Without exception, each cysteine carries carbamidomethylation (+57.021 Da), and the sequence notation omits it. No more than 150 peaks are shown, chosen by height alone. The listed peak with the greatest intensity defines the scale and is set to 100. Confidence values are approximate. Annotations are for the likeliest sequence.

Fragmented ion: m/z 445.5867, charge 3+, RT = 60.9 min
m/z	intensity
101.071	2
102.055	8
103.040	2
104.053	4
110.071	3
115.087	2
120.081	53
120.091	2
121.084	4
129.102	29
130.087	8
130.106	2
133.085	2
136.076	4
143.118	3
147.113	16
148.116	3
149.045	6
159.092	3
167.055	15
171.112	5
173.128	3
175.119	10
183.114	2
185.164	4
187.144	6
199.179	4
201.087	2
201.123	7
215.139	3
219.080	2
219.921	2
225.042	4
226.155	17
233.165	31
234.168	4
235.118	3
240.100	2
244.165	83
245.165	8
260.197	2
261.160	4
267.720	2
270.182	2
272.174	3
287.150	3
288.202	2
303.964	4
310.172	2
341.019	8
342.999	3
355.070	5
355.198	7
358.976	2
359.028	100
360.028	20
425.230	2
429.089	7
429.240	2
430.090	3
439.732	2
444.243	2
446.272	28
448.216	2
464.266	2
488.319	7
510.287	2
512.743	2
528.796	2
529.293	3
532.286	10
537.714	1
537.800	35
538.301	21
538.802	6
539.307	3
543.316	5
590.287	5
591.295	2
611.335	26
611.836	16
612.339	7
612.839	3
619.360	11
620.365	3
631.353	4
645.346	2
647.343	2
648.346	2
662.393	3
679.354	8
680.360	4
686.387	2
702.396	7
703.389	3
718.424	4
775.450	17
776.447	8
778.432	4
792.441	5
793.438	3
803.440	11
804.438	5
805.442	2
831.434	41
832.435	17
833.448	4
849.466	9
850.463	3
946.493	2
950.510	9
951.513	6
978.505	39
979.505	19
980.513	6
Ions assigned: 147.113 = y1 +K | 244.165 = y2 +P | 543.316 = y5 +VAE | 464.266 = y8++ +RLD | 537.800 = y9++ +F | 611.335 = y10++ +F | 261.160 = b2 +LF | 792.441 = b6 | 129.102 = y1-H2O | 130.087 = y1-NH3 | 226.155 = y2-H2O | 355.198 = y3-H2O | 528.796 = y9-H2O++ | 529.293 = y9-NH3++ | 233.165 = a2 | 532.286 = internal FRLD | 102.055 = immonium E | 120.081 = immonium F | 121.084 = immonium F isotope | 130.106 = y1-H2O isotope | 148.116 = y1 isotope | 234.168 = a2 isotope | 538.301 = y9++ isotope | 538.802 = y9++ 2nd isotope | 539.307 = y9++ 3rd isotope | 611.836 = y10++ isotope | 612.339 = y10++ 2nd isotope | 612.839 = y10++ 3rd isotope | 793.438 = b6 isotope
Match: LFFRLDVAEPK [secure]
Elemental formula: C64H99N15O16
Precursor mass error: -0.9 ppm
Precursor neutral mass: 1333.738 Da

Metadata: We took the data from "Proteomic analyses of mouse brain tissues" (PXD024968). Source organism: Mus musculus. Digest: trypsin. The mass spectrometer used was Q Exactive HF, with HCD as the fragmentation method.